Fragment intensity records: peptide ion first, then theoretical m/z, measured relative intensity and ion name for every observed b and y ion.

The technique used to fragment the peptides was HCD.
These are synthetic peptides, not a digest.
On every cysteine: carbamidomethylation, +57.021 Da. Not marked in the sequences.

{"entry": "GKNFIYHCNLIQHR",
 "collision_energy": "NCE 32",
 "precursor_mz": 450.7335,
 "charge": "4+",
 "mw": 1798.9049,
 "peaks": [[175.119, 331, "y1"], [186.124, 312, "b2"], [220.622, 29, "y3 2+"], [277.164, 34, "y4 2+"], [300.167, 48, "b3"], [312.178, 291, "y2"], [414.205, 44, "y9 3+"], [430.724, 28, "b7 2+"], [440.236, 1000, "y3"], [447.235, 95, "b4"], [470.743, 93, "y7 2+"], [510.740, 58, "b8 2+"], [539.272, 311, "y8 2+"], [553.320, 269, "y4"], [560.319, 68, "b5"], [567.761, 462, "b9 2+"], [620.804, 157, "y9 2+"], [624.303, 186, "b10 2+"], [677.346, 114, "y10 2+"], [723.382, 56, "b6"], [750.880, 53, "y11 2+"], [780.448, 36, "y6"], [940.478, 95, "y7"]]}

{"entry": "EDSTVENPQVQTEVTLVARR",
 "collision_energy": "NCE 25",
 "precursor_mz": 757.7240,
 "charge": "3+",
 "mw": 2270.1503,
 "peaks": [[175.119, 38, "y1"], [245.077, 62, "b2"], [332.109, 28, "b3"], [433.157, 26, "b4"], [522.812, 17, "y9 2+"], [532.225, 56, "b5"], [586.841, 57, "y10 2+"], [636.375, 31, "y11 2+"], [661.268, 17, "b6"], [700.404, 23, "y12 2+"], [748.931, 911, "y13 2+"], [805.952, 455, "y14 2+"], [870.474, 1000, "y15 2+"], [920.008, 278, "y16 2+"], [970.532, 132, "y17 2+"], [1014.048, 108, "y18 2+"], [1071.561, 17, "y19 2+"]]}

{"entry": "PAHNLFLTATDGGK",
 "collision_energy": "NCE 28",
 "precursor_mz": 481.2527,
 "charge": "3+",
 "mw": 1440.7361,
 "peaks": [[147.113, 179, "y1"], [169.097, 73, "b2"], [204.134, 52, "y2"], [210.603, 42, "b4 2+"], [261.156, 291, "y3"], [267.145, 276, "b5 2+"], [274.637, 37, "y6 2+"], [306.156, 52, "b3"], [325.161, 77, "y7 2+"], [340.679, 252, "b6 2+"], [376.183, 106, "y4"], [397.221, 119, "b7 2+"], [420.199, 208, "b4"], [447.745, 75, "b8 2+"], [455.237, 48, "y9 2+"], [477.230, 387, "y5"], [533.283, 521, "b5"], [548.267, 562, "y6"], [649.315, 1000, "y7"], [672.849, 79, "y13 2+"], [680.352, 632, "b6"], [762.399, 377, "y8"], [793.436, 145, "b7"], [909.468, 95, "y9"]]}